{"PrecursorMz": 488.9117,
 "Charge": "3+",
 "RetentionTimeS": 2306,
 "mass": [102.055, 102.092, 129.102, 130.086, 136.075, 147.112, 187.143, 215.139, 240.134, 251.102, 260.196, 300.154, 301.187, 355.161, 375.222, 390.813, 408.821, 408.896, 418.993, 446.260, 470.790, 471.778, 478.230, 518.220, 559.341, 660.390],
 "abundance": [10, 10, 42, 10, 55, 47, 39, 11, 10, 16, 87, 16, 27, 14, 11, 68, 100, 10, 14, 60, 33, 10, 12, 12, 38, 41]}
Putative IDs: {"(-17.03)-QKDYESATLADIK": "confident"}
Mods: cyclisation to pyroglutamate on the N-terminus
Share of listed intensity explained: 65%
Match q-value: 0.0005
Order taken from the database: Q1-K2, E5-A7
Ion assignments:
147.112,y1
260.196,y2
375.222,y3
446.260,y4
559.341,y5
660.390,y6
240.134,b2
355.161,b3
518.220,b4
129.102,y1-18
130.086,y1-17
251.102,b4-17^2
187.143,internal TL-28
215.139,internal TL
300.154,internal LAD
102.055,imm(E)
136.075,imm(Y)

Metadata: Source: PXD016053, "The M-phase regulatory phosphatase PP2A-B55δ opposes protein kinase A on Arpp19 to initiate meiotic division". Sample from Xenopus laevis. Digestion enzyme: trypsin. Recorded on Q Exactive Plus.